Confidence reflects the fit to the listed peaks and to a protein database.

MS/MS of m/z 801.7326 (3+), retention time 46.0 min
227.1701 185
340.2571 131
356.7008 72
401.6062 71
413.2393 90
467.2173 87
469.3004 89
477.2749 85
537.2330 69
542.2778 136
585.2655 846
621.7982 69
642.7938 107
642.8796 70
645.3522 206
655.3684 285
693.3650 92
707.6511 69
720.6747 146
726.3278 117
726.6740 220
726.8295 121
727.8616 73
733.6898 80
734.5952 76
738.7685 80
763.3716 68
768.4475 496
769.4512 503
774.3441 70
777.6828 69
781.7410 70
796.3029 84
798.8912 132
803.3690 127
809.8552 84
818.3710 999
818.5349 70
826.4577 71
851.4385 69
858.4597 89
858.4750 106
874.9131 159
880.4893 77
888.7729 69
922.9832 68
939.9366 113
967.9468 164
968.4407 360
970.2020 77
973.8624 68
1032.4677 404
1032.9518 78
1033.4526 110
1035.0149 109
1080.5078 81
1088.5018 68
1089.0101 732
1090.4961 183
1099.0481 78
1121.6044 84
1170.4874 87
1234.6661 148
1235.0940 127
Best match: IILEGEIPSPANPPN[Deamidated]GC[Carbamidomethyl]SFHPR, probability 80%
Explained peaks:
818.3710,y15++
585.2655,y10++
1089.0101,y20++
768.4475,b7
1032.4677,y19++
968.4407,y18++ isotope
655.3684,b6
967.9468,y18++
874.9131,y16++
1234.6661,b12
340.2571,b3
803.3690,y6
726.8295,y13++ isotope
726.3278,y13++
413.2393,int. ILEG
469.3004,b4
809.8552,y15-NH3++
1080.5078,y20-NH3++

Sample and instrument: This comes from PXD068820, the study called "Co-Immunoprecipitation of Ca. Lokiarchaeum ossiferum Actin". Organism of origin: Candidatus Lokiarchaeum ossiferum. Digestion: trypsin. Spectra were acquired on timsTOF HT.